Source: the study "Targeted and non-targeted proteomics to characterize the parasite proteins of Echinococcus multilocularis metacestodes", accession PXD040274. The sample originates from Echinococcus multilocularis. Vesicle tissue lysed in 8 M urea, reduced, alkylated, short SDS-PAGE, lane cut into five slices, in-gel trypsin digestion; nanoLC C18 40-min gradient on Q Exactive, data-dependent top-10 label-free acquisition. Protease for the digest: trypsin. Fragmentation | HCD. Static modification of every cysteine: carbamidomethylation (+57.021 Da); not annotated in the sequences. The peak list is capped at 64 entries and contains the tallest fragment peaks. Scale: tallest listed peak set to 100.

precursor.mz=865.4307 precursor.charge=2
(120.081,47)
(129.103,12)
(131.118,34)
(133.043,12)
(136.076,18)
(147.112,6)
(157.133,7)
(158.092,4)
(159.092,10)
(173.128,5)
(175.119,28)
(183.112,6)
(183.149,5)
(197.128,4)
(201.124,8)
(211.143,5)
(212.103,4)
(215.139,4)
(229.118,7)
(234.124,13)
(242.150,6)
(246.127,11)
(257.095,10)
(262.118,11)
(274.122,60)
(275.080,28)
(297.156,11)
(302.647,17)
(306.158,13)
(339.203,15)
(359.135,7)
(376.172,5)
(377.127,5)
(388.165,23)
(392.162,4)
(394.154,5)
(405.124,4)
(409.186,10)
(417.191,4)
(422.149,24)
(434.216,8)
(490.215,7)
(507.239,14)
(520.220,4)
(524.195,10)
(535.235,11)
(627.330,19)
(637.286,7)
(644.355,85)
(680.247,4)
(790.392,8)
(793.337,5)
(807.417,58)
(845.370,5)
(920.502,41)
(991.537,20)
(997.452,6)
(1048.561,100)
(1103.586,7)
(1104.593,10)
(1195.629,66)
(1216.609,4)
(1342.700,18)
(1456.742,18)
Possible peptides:
- LCNFFGALYPLQMR | 0.99
Calculated mass: 1728.8480 Da
Mass error: -0.7 ppm
Explained intensity: 77%
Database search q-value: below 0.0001
Taxon: Echinococcus multilocularis
Measured neutral mass: 1728.847 Da
Residues the ladder does not order: L1-C2, P10-L11
Fragment assignments:
imm(F) 120.081
imm(C(cam)) 133.043
imm(Y) 136.076
y1-NH3 158.092
y1 175.119
internal PL-CO 183.149
internal PL 211.143
internal NF-CO 234.124
internal LQ 242.150
a2 246.127
internal NF 262.118
b2 274.122
internal CN 275.080
y2 306.158
internal PLQ 339.203
b3 388.165
internal NFF 409.186
y3-NH3 417.191
internal CNF 422.149
y3 434.216
a4 507.239
b4 535.235
y5-NH3 627.330
y5 644.355
y6-NH3 790.392
b7-NH3 793.337
y6 807.417
y7 920.502
y8 991.537
y9 1048.561
y10 1195.629
y11 1342.700
y12 1456.742